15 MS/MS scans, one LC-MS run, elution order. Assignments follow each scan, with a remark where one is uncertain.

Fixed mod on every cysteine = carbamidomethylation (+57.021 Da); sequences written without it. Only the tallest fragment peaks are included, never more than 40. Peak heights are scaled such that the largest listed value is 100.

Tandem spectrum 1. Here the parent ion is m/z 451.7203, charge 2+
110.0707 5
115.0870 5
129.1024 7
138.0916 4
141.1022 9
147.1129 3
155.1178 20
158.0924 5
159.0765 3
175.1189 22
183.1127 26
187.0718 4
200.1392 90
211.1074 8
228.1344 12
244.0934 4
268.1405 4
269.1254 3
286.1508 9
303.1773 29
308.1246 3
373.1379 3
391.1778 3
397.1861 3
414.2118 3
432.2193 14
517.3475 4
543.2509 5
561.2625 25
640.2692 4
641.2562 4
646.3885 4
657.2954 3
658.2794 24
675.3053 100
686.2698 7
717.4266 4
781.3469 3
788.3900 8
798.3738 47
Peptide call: NLNEEQR
ID confidence: firm
Precursor mass error: +0.8 ppm
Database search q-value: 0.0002
Assigned peaks:
110.0707 5 ?
115.0870 5 ?
129.1024 7 ?
138.0916 4 ?
141.1022 9 ?
147.1129 3 ?
155.1178 20 ?
158.0924 5 y1-NH3
159.0765 3 ?
175.1189 22 y1
183.1127 26 ?
187.0718 4 ?
200.1392 90 a2
211.1074 8 b2-NH3
228.1344 12 b2
244.0934 4 internal NE
268.1405 4 ?
269.1254 3 ?
286.1508 9 y2-NH3
303.1773 29 y2
308.1246 3 ?
373.1379 3 internal NEE
391.1778 3 ?
397.1861 3 ?
414.2118 3 y3-H2O
432.2193 14 y3
517.3475 4 ?
543.2509 5 y4-H2O
561.2625 25 y4
640.2692 4 ?
641.2562 4 ?
646.3885 4 ?
657.2954 3 y5-H2O
658.2794 24 y5-NH3
675.3053 100 y5
686.2698 7 ?
717.4266 4 ?
781.3469 3 ?
788.3900 8 y6
798.3738 47 ?

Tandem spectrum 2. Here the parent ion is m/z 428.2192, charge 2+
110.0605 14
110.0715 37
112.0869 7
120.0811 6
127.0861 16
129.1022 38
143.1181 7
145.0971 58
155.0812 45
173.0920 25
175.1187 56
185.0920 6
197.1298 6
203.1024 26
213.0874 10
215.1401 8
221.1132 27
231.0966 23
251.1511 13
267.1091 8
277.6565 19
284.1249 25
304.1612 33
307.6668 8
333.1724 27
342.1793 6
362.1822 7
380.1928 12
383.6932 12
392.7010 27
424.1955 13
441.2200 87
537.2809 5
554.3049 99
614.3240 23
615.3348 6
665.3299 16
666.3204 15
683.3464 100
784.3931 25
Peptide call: ATELHER
ID confidence: firm
Precursor mass error: -0.9 ppm
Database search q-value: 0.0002
Assigned peaks:
110.0605 14 ?
110.0715 37 imm. H
112.0869 7 imm. R-NH3
120.0811 6 ?
127.0861 16 ?
129.1022 38 ?
143.1181 7 ?
145.0971 58 a2
155.0812 45 b2-H2O
173.0920 25 b2
175.1187 56 y1
185.0920 6 ?
197.1298 6 ?
203.1024 26 internal TE-CO
213.0874 10 internal TE-H2O
215.1401 8 ?
221.1132 27 ?
231.0966 23 internal TE
251.1511 13 internal LH
267.1091 8 internal HE
277.6565 19 y4^2+
284.1249 25 b3-H2O
304.1612 33 y2
307.6668 8 ?
333.1724 27 y5-H2O^2+
342.1793 6 y5^2+
362.1822 7 internal ELH-H2O
380.1928 12 internal ELH
383.6932 12 y6-H2O^2+
392.7010 27 y6^2+
424.1955 13 y3-NH3
441.2200 87 y3
537.2809 5 y4-NH3
554.3049 99 y4
614.3240 23 ?
615.3348 6 ?
665.3299 16 y5-H2O
666.3204 15 y5-NH3
683.3464 100 y5
784.3931 25 y6

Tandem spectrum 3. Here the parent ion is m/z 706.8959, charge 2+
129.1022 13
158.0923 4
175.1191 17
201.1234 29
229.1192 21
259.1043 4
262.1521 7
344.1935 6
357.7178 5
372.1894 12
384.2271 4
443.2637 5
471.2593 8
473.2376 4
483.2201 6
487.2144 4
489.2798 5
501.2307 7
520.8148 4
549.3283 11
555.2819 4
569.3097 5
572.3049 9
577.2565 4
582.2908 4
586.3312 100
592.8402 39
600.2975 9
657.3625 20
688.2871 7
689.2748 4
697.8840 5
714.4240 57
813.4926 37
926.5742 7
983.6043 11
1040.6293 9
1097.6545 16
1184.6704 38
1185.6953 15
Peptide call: VESGGGLVKPGGSLR
ID confidence: firm
Precursor mass error: -0.8 ppm
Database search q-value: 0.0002
Assigned peaks:
129.1022 13 ?
158.0923 4 y1-NH3
175.1191 17 y1
201.1234 29 a2
229.1192 21 b2
259.1043 4 internal SGGG
262.1521 7 ?
344.1935 6 ?
357.7178 5 y7^2+
372.1894 12 ?
384.2271 4 ?
443.2637 5 ?
471.2593 8 y5-H2O
473.2376 4 ?
483.2201 6 ?
487.2144 4 b6
489.2798 5 y5
501.2307 7 ?
520.8148 4 y11^2+
549.3283 11 y12^2+
555.2819 4 ?
569.3097 5 y6-NH3
572.3049 9 a7
577.2565 4 ?
582.2908 4 b7-H2O
586.3312 100 y6
592.8402 39 y13^2+
600.2975 9 b7
657.3625 20 y14^2+
688.2871 7 ?
689.2748 4 ?
697.8840 5 prec-H2O^2+
714.4240 57 y7
813.4926 37 y8
926.5742 7 y9
983.6043 11 y10
1040.6293 9 y11
1097.6545 16 y12
1184.6704 38 y13
1185.6953 15 ?

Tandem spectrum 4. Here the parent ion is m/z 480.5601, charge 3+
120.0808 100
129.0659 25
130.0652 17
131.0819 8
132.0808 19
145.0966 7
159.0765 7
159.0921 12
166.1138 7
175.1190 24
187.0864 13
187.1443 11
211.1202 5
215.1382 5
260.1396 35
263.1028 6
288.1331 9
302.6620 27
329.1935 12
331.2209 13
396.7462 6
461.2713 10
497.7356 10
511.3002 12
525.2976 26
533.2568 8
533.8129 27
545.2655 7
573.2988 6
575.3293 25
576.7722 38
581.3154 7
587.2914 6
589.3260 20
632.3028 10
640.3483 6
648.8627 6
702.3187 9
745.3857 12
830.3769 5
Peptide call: TWSAFQN(deam)GTDRR
ID confidence: firm
Precursor mass error: -0.3 ppm
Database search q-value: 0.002
Assigned peaks:
120.0808 100 imm. F
129.0659 25 ?
130.0652 17 ?
131.0819 8 internal SA-CO
132.0808 19 ?
145.0966 7 ?
159.0765 7 internal SA
159.0921 12 imm. W
166.1138 7 y2^2+
175.1190 24 y1
187.0864 13 ?
187.1443 11 ?
211.1202 5 ?
215.1382 5 ?
260.1396 35 a2
263.1028 6 ?
288.1331 9 b2
302.6620 27 y5^2+
329.1935 12 ?
331.2209 13 y2
396.7462 6 ?
461.2713 10 ?
497.7356 10 y8^2+
511.3002 12 ?
525.2976 26 ?
533.2568 8 y9^2+
533.8129 27 ?
545.2655 7 ?
573.2988 6 ?
575.3293 25 ?
576.7722 38 y10^2+
581.3154 7 ?
587.2914 6 y5-NH3
589.3260 20 ?
632.3028 10 ?
640.3483 6 ?
648.8627 6 ?
702.3187 9 y6-NH3
745.3857 12 ?
830.3769 5 y7-NH3

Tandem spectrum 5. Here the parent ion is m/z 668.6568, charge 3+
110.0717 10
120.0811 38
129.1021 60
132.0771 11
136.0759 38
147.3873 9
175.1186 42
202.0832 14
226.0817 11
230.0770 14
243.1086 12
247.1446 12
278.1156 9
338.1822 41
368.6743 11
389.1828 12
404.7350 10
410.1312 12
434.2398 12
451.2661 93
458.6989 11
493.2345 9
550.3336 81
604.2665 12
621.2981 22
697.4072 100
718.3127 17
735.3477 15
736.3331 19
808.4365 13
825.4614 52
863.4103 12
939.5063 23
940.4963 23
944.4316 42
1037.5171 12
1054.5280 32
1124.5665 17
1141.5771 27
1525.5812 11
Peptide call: KYNSQNQSN(deam)NQFVLYR
ID confidence: tentative
Other possibilities: KYNSQNQSNN(deam)QFVLYR (tentative)
These differ only in where the modification sits.
Assigned peaks, assuming the first:
110.0717 10 ?
120.0811 38 imm. F
129.1021 60 ?
132.0771 11 ?
136.0759 38 imm. Y
147.3873 9 ?
175.1186 42 y1
202.0832 14 internal NS
226.0817 11 ?
230.0770 14 internal N(deam)N
243.1086 12 internal QN
247.1446 12 internal FV
278.1156 9 internal YN
338.1822 41 y2
368.6743 11 ?
389.1828 12 b3-NH3
404.7350 10 ?
410.1312 12 ?
434.2398 12 y3-NH3
451.2661 93 y3
458.6989 11 ?
493.2345 9 b4
550.3336 81 y4
604.2665 12 b5-NH3
621.2981 22 b5
697.4072 100 y5
718.3127 17 b6-NH3
735.3477 15 b6
736.3331 19 ?
808.4365 13 y6-NH3
825.4614 52 y6
863.4103 12 b7
939.5063 23 y7
940.4963 23 ?
944.4316 42 ?
1037.5171 12 y8-NH3
1054.5280 32 y8
1124.5665 17 ?
1141.5771 27 y9
1525.5812 11 ?

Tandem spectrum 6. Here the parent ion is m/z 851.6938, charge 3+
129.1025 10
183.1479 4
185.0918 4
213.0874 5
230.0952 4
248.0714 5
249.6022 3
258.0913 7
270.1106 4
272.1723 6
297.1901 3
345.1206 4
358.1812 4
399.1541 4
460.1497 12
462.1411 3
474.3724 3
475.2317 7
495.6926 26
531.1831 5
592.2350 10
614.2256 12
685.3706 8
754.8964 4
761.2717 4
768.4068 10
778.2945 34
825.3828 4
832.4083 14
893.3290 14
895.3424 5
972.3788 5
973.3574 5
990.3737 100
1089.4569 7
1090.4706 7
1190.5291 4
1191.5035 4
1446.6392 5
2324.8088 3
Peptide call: KVSCPIM(ox)PCSN(deam)ATVPDGECCPR via the M+1 peak
ID confidence: good
Assigned peaks:
129.1025 10 ?
183.1479 4 ?
185.0918 4 internal PD-CO
213.0874 5 internal PD
230.0952 4 internal CP-CO
248.0714 5 internal SC
249.6022 3 ?
258.0913 7 internal CP
270.1106 4 internal PDG
272.1723 6 y2
297.1901 3 b3-H2O
345.1206 4 internal SCP
358.1812 4 internal PIM(ox)
399.1541 4 internal PDGE
460.1497 12 internal PCSN(deam)
462.1411 3 ?
474.3724 3 ?
475.2317 7 b4
495.6926 26 y8^2+
531.1831 5 ?
592.2350 10 y4
614.2256 12 ?
685.3706 8 b6
754.8964 4 ?
761.2717 4 y6-NH3
768.4068 10 b7-CH4SO
778.2945 34 y6
825.3828 4 ?
832.4083 14 b7
893.3290 14 y7
895.3424 5 ?
972.3788 5 y8-H2O
973.3574 5 y8-NH3
990.3737 100 y8
1089.4569 7 y9
1090.4706 7 ?
1190.5291 4 ?
1191.5035 4 ?
1446.6392 5 ?
2324.8088 3 ?

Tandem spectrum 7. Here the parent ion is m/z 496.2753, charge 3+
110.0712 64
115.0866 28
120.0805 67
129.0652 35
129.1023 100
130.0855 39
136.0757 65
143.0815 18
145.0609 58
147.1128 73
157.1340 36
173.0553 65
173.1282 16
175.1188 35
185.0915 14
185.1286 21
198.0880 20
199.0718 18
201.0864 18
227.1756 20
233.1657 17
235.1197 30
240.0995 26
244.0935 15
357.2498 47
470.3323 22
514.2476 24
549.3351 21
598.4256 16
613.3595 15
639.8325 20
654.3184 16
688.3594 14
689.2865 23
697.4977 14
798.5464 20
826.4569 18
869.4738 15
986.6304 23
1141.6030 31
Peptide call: N(deam)GAEQTSTVKLPIK
ID confidence: good
Precursor mass error: +0.1 ppm
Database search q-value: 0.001
Assigned peaks:
110.0712 64 ?
115.0866 28 ?
120.0805 67 ?
129.0652 35 ?
129.1023 100 y1-H2O
130.0855 39 y1-NH3
136.0757 65 ?
143.0815 18 ?
145.0609 58 a2
147.1128 73 y1
157.1340 36 ?
173.0553 65 b2
173.1282 16 ?
175.1188 35 ?
185.0915 14 ?
185.1286 21 ?
198.0880 20 ?
199.0718 18 ?
201.0864 18 ?
227.1756 20 ?
233.1657 17 ?
235.1197 30 ?
240.0995 26 ?
244.0935 15 b3
357.2498 47 y3
470.3323 22 y4
514.2476 24 ?
549.3351 21 y10-NH3^2+
598.4256 16 y5
613.3595 15 y11-H2O^2+
639.8325 20 ?
654.3184 16 ?
688.3594 14 ?
689.2865 23 b7
697.4977 14 y6
798.5464 20 y7
826.4569 18 ?
869.4738 15 ?
986.6304 23 y9
1141.6030 31 ?

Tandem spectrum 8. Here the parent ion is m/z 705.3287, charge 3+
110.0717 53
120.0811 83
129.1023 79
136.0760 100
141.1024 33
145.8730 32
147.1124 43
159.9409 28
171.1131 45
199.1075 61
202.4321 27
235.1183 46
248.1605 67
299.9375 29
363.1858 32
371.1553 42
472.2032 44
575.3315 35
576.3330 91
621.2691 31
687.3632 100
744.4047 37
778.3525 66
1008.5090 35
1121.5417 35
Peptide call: TPASDPHGDN(deam)LTYSVFYTK
ID confidence: good
Precursor mass error: +0.1 ppm
Assigned peaks:
110.0717 53 imm. H
120.0811 83 imm. F
129.1023 79 y1-H2O
136.0760 100 imm. Y
141.1024 33 ?
145.8730 32 ?
147.1124 43 y1
159.9409 28 ?
171.1131 45 a2
199.1075 61 b2
202.4321 27 ?
235.1183 46 internal PH
248.1605 67 y2
299.9375 29 ?
363.1858 32 ?
371.1553 42 internal PASD
472.2032 44 b5
575.3315 35 ?
576.3330 91 ?
621.2691 31 ?
687.3632 100 ?
744.4047 37 ?
778.3525 66 ?
1008.5090 35 y8
1121.5417 35 ?

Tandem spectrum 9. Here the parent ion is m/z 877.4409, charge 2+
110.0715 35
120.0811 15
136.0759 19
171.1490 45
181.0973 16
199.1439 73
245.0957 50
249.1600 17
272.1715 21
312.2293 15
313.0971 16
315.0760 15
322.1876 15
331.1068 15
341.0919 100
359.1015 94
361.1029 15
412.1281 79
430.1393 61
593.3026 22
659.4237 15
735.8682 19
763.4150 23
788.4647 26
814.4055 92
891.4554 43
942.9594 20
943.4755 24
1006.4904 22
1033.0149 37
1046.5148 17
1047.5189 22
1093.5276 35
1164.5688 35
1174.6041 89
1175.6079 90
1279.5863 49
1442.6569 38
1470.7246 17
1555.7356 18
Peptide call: VVIYDASDQGLYSAPR
ID confidence: firm
Precursor mass error: -0.6 ppm
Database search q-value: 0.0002
Assigned peaks:
110.0715 35 ?
120.0811 15 ?
136.0759 19 imm. Y
171.1490 45 a2
181.0973 16 ?
199.1439 73 b2
245.0957 50 ?
249.1600 17 ?
272.1715 21 y2
312.2293 15 b3
313.0971 16 ?
315.0760 15 ?
322.1876 15 ?
331.1068 15 ?
341.0919 100 ?
359.1015 94 ?
361.1029 15 ?
412.1281 79 ?
430.1393 61 ?
593.3026 22 y5
659.4237 15 ?
735.8682 19 ?
763.4150 23 y7
788.4647 26 ?
814.4055 92 ?
891.4554 43 y8
942.9594 20 ?
943.4755 24 ?
1006.4904 22 y9
1033.0149 37 ?
1046.5148 17 ?
1047.5189 22 ?
1093.5276 35 y10
1164.5688 35 y11
1174.6041 89 ?
1175.6079 90 ?
1279.5863 49 y12
1442.6569 38 y13
1470.7246 17 ?
1555.7356 18 y14

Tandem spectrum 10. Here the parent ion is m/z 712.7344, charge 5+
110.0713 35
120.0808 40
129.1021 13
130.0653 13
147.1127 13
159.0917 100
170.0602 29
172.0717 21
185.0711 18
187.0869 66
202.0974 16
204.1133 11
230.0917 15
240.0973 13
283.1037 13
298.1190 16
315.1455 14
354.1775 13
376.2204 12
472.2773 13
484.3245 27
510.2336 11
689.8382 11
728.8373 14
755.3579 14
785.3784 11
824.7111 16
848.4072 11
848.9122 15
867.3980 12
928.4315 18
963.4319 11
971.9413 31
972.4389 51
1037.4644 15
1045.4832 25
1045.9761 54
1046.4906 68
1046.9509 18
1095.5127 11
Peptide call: LSVPTSEWQRGDVFTCSVMHEALHN(deam)HYTQK via the M+1 peak
ID confidence: speculative
Other possibilities: LSVPTSEWQ(deam)RGDVFTCSVMHEALHN(deam)HYTQK (speculative)
A deamidated peptide is hard to tell from a heavier isotope of the unmodified one.
Assigned peaks, assuming the first:
110.0713 35 imm. H
120.0808 40 imm. F
129.1021 13 y1-H2O
130.0653 13 ?
147.1127 13 y1
159.0917 100 imm. W
170.0602 29 ?
172.0717 21 ?
185.0711 18 ?
187.0869 66 ?
202.0974 16 ?
204.1133 11 ?
230.0917 15 ?
240.0973 13 ?
283.1037 13 ?
298.1190 16 ?
315.1455 14 ?
354.1775 13 ?
376.2204 12 y3
472.2773 13 ?
484.3245 27 ?
510.2336 11 ?
689.8382 11 y11^2+
728.8373 14 ?
755.3579 14 y12^2+
785.3784 11 ?
824.7111 16 ?
848.4072 11 y14^2+
848.9122 15 y14^2+ iso1
867.3980 12 ?
928.4315 18 y7
963.4319 11 ?
971.9413 31 ?
972.4389 51 ?
1037.4644 15 ?
1045.4832 25 ?
1045.9761 54 ?
1046.4906 68 ?
1046.9509 18 ?
1095.5127 11 b28^3+

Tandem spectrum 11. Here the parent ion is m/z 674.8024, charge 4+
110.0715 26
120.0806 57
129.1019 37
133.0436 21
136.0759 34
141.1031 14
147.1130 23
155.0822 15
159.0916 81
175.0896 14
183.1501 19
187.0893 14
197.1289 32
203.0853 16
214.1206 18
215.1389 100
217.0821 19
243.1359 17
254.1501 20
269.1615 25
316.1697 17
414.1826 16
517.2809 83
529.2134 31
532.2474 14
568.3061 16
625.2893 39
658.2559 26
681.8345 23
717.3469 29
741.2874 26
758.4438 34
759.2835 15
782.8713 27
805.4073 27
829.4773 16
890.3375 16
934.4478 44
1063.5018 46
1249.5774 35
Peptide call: ELPGVCN(deam)ETMMALWEECKPCLK
ID confidence: good
Precursor mass error: -0.7 ppm
Assigned peaks:
110.0715 26 ?
120.0806 57 ?
129.1019 37 y1-H2O
133.0436 21 imm. C(cam)
136.0759 34 ?
141.1031 14 ?
147.1130 23 y1
155.0822 15 internal PG
159.0916 81 imm. W
175.0896 14 internal MA-CO
183.1501 19 ?
187.0893 14 ?
197.1289 32 ?
203.0853 16 internal MA
214.1206 18 ?
215.1389 100 a2
217.0821 19 ?
243.1359 17 b2
254.1501 20 internal PGV
269.1615 25 ?
316.1697 17 internal MAL
414.1826 16 internal PGVC
517.2809 83 y4
529.2134 31 ?
532.2474 14 y8^2+
568.3061 16 ?
625.2893 39 y9^2+
658.2559 26 internal PGVCN(deam)E
681.8345 23 y10^2+
717.3469 29 y11^2+
741.2874 26 ?
758.4438 34 ?
759.2835 15 ?
782.8713 27 y12^2+
805.4073 27 y6
829.4773 16 ?
890.3375 16 ?
934.4478 44 y7
1063.5018 46 y8
1249.5774 35 y9

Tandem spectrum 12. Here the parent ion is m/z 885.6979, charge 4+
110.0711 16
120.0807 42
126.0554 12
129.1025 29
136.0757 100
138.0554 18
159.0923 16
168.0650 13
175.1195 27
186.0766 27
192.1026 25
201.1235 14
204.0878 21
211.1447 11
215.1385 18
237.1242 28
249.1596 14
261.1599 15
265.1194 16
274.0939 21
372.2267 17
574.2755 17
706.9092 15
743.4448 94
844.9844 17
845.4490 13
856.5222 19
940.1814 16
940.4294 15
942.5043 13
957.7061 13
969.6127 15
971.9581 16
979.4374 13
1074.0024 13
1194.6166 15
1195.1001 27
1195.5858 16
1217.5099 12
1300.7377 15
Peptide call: YTGN(deam)ASALFILPDQDKM(ox)EEVEAMLLPETLKR
ID confidence: speculative
Other possibilities: YTGNASALFILPDQ(deam)DKM(ox)EEVEAMLLPETLKR (speculative); YTGNASALFILPDQDKM(ox)EEVEAMLLPETLKR via the M+1 peak (speculative)
A deamidated peptide is hard to tell from a heavier isotope of the unmodified one.
Assigned peaks, assuming the first:
110.0711 16 ?
120.0807 42 imm. F
126.0554 12 ?
129.1025 29 ?
136.0757 100 imm. Y
138.0554 18 ?
159.0923 16 ?
168.0650 13 ?
175.1195 27 y1
186.0766 27 ?
192.1026 25 ?
201.1235 14 ?
204.0878 21 ?
211.1447 11 internal LP
215.1385 18 internal TL
237.1242 28 a2
249.1596 14 ?
261.1599 15 internal LF
265.1194 16 b2
274.0939 21 ?
372.2267 17 y6^2+
574.2755 17 ?
706.9092 15 ?
743.4448 94 y6
844.9844 17 ?
845.4490 13 ?
856.5222 19 y7
940.1814 16 ?
940.4294 15 ?
942.5043 13 ?
957.7061 13 ?
969.6127 15 y8
971.9581 16 ?
979.4374 13 ?
1074.0024 13 ?
1194.6166 15 ?
1195.1001 27 ?
1195.5858 16 ?
1217.5099 12 ?
1300.7377 15 y11

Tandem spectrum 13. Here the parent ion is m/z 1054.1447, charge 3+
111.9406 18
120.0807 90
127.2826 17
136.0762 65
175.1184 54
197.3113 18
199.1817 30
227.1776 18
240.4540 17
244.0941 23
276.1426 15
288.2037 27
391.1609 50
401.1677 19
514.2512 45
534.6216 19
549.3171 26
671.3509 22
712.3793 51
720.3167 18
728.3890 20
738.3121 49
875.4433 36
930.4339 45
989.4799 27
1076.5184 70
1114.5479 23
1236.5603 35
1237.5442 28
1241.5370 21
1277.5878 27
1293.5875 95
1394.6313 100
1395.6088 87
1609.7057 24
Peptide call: LLDGDLTSDPSYFQN(deam)VTGCSNYYNFLR
ID confidence: fair
Other possibilities: LLDGDLTSDPSYFQ(deam)NVTGCSNYYNFLR (speculative)
Assigned peaks, assuming the first:
111.9406 18 ?
120.0807 90 imm. F
127.2826 17 ?
136.0762 65 imm. Y
175.1184 54 y1
197.3113 18 ?
199.1817 30 a2
227.1776 18 b2
240.4540 17 ?
244.0941 23 internal QN(deam)
276.1426 15 ?
288.2037 27 y2
391.1609 50 internal FQN(deam)
401.1677 19 internal LDGD
514.2512 45 b5
534.6216 19 ?
549.3171 26 y4
671.3509 22 ?
712.3793 51 y5
720.3167 18 ?
728.3890 20 b7
738.3121 49 internal PSYFQN(deam)
875.4433 36 y6
930.4339 45 b9
989.4799 27 y7
1076.5184 70 y8
1114.5479 23 b11
1236.5603 35 y9
1237.5442 28 ?
1241.5370 21 ?
1277.5878 27 b12
1293.5875 95 y10
1394.6313 100 y11
1395.6088 87 ?
1609.7057 24 ?

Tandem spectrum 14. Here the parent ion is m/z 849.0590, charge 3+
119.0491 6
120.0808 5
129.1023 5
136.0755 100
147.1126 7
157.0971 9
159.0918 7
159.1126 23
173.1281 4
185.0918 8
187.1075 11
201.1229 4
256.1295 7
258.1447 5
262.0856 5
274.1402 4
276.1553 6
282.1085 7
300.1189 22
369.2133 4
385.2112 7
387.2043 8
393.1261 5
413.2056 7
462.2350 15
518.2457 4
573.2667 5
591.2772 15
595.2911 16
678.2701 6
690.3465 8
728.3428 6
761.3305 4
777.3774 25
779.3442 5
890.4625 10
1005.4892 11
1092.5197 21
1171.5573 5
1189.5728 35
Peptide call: SVSLTCMIN(-nh3)GFYPSDISVEWEK
ID confidence: fair
Assigned peaks:
119.0491 6 ?
120.0808 5 imm. F
129.1023 5 y1-H2O
136.0755 100 imm. Y
147.1126 7 y1
157.0971 9 internal PS-CO
159.0918 7 imm. W
159.1126 23 a2
173.1281 4 internal SL-CO
185.0918 8 internal PS
187.1075 11 b2
201.1229 4 internal SL
256.1295 7 b3-H2O
258.1447 5 y2-H2O
262.0856 5 internal TC
274.1402 4 b3
276.1553 6 y2
282.1085 7 internal PSD-H2O
300.1189 22 internal PSD
369.2133 4 b4-H2O
385.2112 7 ?
387.2043 8 ?
393.1261 5 internal TCM
413.2056 7 internal PSDI
462.2350 15 y3
518.2457 4 ?
573.2667 5 y4-H2O
591.2772 15 y4
595.2911 16 y10^2+
678.2701 6 ?
690.3465 8 y5
728.3428 6 ?
761.3305 4 b7-H2O
777.3774 25 y6
779.3442 5 b7
890.4625 10 y7
1005.4892 11 y8
1092.5197 21 y9
1171.5573 5 y10-H2O
1189.5728 35 y10

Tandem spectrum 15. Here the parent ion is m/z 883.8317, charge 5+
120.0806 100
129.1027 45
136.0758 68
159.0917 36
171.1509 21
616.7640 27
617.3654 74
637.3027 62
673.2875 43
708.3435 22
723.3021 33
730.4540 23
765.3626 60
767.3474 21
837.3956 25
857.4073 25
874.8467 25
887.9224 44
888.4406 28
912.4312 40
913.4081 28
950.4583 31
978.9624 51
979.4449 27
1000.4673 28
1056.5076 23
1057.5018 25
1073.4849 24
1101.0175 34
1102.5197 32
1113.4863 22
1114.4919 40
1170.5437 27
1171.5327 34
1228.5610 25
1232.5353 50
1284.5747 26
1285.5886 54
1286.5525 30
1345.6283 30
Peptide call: TKESCQAIKEYMDTTLGPFILNVTSGALLCSQALCSGHGR via the M+1 peak
ID confidence: good
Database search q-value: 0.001
Assigned peaks:
120.0806 100 imm. F
129.1027 45 ?
136.0758 68 imm. Y
159.0917 36 ?
171.1509 21 ?
616.7640 27 y11^2+
617.3654 74 ?
637.3027 62 ?
673.2875 43 y6
708.3435 22 ?
723.3021 33 ?
730.4540 23 ?
765.3626 60 y14^2+
767.3474 21 ?
837.3956 25 y16^2+
857.4073 25 y8
874.8467 25 ?
887.9224 44 y17^2+
888.4406 28 ?
912.4312 40 ?
913.4081 28 ?
950.4583 31 b16^2+
978.9624 51 b17^2+
979.4449 27 ?
1000.4673 28 ?
1056.5076 23 ?
1057.5018 25 ?
1073.4849 24 ?
1101.0175 34 b19^2+
1102.5197 32 ?
1113.4863 22 ?
1114.4919 40 ?
1170.5437 27 ?
1171.5327 34 ?
1228.5610 25 ?
1232.5353 50 y11
1284.5747 26 ?
1285.5886 54 ?
1286.5525 30 ?
1345.6283 30 y12

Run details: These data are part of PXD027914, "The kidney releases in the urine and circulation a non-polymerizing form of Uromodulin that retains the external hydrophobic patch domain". The sample was taken from Homo sapiens. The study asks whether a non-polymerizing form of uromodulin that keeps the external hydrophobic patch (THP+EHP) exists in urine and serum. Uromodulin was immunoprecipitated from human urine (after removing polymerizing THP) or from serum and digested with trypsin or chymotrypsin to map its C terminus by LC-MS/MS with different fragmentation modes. Sample details: material: urine; method: Orbitrap Exploris 480, FAIMS 3 compensation voltages, 180 min gradient. The proteins had been digested by trypsin. The experiment used HCD for fragmentation.